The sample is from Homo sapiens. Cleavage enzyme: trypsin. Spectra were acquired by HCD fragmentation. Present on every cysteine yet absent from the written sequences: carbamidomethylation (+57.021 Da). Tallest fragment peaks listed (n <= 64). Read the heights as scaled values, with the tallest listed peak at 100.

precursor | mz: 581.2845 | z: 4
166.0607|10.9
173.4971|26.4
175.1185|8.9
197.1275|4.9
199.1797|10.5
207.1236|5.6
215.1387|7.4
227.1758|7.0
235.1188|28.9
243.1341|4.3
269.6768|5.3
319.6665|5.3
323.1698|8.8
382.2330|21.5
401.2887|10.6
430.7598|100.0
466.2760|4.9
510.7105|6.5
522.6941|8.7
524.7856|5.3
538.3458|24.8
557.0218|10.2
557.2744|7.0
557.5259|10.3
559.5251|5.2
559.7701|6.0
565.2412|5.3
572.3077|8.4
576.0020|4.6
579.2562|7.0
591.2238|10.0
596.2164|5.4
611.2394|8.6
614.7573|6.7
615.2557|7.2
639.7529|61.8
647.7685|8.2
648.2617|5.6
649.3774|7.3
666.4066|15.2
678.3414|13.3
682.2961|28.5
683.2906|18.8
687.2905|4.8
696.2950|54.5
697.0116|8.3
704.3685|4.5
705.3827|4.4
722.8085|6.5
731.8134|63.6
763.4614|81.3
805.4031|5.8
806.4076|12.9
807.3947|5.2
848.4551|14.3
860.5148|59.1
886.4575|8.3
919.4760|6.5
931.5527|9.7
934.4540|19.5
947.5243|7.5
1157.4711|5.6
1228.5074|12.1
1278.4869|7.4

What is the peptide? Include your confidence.
* PHHERCSDSDGLAPPQHLIR	99%

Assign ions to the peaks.
175.1185  y1
401.2887  y3
538.3458  y4
269.6768  y4++
666.4066  y5
763.4614  y6
382.2330  y6++
860.5148  y7
430.7598  y7++
931.5527  y8
466.2760  y8++
557.0218  y19++++
235.1188  b2
611.2394  b10++
1278.4869  b11
639.7529  b11++
696.2950  b12++
731.8134  b13++
649.3774  y5-NH3
687.2905  b12-H2O++
722.8085  b13-H2O++
207.1236  a2
199.1797  internal LI-CO
227.1758  internal LI
323.1698  internal PPQ
557.2744  y19++++ isotope
557.5259  y19++++ 2nd isotope